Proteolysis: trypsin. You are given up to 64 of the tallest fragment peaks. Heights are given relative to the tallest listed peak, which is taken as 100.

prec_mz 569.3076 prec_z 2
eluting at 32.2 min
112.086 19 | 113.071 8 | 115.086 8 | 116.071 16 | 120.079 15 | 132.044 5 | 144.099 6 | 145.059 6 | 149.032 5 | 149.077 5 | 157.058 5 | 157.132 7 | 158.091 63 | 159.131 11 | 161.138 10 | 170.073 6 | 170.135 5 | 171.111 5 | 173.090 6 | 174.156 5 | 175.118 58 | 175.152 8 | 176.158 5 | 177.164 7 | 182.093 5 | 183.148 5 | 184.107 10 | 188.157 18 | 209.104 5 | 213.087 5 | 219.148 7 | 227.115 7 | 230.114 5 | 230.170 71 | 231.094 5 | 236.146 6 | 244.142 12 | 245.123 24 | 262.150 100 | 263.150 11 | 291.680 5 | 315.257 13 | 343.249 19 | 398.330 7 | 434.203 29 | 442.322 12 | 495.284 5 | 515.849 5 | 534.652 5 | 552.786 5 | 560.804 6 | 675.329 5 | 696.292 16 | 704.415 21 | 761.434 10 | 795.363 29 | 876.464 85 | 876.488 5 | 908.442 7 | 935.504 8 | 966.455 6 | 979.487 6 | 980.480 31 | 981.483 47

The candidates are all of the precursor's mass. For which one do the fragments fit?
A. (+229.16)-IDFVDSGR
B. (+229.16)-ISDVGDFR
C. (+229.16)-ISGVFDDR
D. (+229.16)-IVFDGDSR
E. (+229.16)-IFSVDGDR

D, that is, (+229.16)-IVFDGDSR.

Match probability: 0.98
Assigned peaks:
112.09 imm R-NH3
120.08 imm F
158.09 y1-NH3
175.12 y1
230.17 cleaved tag
244.14 y2-H2O
245.12 y2-NH3
262.15 y2
315.26 a1
343.25 b1
434.20 y4
442.32 b2
696.29 y6
704.42 b4
761.43 b5
795.36 y7
876.46 b6